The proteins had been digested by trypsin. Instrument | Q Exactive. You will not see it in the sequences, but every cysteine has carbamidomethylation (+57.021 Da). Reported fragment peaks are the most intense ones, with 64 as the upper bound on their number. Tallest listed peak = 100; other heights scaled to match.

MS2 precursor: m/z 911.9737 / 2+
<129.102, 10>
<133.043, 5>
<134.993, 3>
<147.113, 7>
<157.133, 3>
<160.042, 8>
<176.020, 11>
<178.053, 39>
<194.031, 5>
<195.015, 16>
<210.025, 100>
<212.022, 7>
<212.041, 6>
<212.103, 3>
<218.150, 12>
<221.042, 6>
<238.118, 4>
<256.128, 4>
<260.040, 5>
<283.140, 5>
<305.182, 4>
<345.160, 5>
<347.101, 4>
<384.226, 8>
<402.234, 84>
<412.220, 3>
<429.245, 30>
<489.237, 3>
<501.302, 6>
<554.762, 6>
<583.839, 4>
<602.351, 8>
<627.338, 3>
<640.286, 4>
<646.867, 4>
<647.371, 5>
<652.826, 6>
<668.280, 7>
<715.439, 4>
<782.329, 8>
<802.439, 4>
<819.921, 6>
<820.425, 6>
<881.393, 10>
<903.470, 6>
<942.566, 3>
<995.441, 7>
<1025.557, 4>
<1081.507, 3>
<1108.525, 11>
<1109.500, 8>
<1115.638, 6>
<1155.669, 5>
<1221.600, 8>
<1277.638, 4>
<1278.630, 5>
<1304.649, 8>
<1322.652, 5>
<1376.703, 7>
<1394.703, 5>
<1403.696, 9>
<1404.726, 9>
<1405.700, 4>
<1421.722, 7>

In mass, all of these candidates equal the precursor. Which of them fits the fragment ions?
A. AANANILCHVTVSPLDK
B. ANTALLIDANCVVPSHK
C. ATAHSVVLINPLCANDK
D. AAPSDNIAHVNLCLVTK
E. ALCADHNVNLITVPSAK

(E)

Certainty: 0.99
Explained peaks:
mz,ion
129.102,y1-H2O
133.043,immonium C(cam)
147.113,y1
157.133,a2
218.150,y2
238.118,internal PSA-H2O
256.128,internal PSA
305.182,y3
345.160,b3
347.101,internal CAD
384.226,y4-H2O
402.234,y4
501.302,y5
554.762,b10 2+
602.351,y6
640.286,a6
646.867,y12 2+
647.371,y12 2+ iso1
652.826,b12-H2O 2+
668.280,b6
715.439,y7
782.329,b7
819.921,y15 2+
820.425,y15 2+ iso1
881.393,b8
903.470,precursor-NH3 2+
942.566,y9
995.441,b9
1108.525,b10
1155.669,y11
1221.600,b11
1304.649,b12-H2O
1322.652,b12
1403.696,b13-H2O
1421.722,b13